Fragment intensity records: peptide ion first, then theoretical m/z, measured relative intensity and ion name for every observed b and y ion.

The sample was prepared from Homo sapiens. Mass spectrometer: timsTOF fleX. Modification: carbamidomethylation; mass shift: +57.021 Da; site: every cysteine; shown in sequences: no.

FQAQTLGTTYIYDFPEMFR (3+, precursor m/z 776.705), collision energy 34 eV
826.392 22 y6
847.431 10 b8
876.919 38 y14^2+
941.419 44 y7
948.479 100 b9
1026.990 52 y17^2+
1104.482 89 y8
1111.542 31 b10
1217.566 50 y9

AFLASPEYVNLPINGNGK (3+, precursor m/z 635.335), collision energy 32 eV
879.425 48 b8
926.505 74 y9
978.493 15 b9
1025.574 67 y10
1092.536 100 b10
1188.637 99 y11
1317.680 67 y12
1415.757 33 b13

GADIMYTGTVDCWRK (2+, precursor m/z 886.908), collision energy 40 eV
764.351 75 y5
1021.488 100 y8
1122.536 99 y9
1124.493 49 b11
1285.599 32 y10

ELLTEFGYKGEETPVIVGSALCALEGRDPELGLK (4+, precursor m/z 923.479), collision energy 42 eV
733.377 48 b6
797.885 8 b14^2+
893.462 65 y17^2+
903.962 29 b16^2+
942.996 52 y18^2+
953.461 29 b8
953.496 29 b17^2+
984.547 32 y9
999.538 70 y19^2+
1025.523 21 b19^2+
1049.072 32 y20^2+
1097.599 59 y21^2+
1113.590 100 y10
1212.644 7 y23^2+
1479.766 50 y28^2+

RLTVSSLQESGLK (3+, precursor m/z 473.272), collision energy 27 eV
644.373 100 b6
757.457 47 b7
861.468 37 y8
885.515 44 b8
948.500 34 y9

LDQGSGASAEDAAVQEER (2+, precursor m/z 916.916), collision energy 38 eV
802.405 60 y7
916.401 13 b10
917.432 12 y8
1031.428 53 b11
1046.475 100 y9
1102.465 59 b12
1117.512 27 y10
1173.502 14 b13
1204.544 28 y11
1275.581 69 y12

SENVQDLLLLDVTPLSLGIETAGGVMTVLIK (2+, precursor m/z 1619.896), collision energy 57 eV
860.527 95 y8
899.447 36 b8
917.549 18 y9
988.586 66 y10
1012.531 46 b9
1089.634 30 y11
1125.615 100 b10

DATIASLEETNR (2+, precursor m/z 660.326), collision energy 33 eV
848.411 58 y7
919.448 73 y8
1032.532 100 y9
1133.580 49 y10
1204.617 30 y11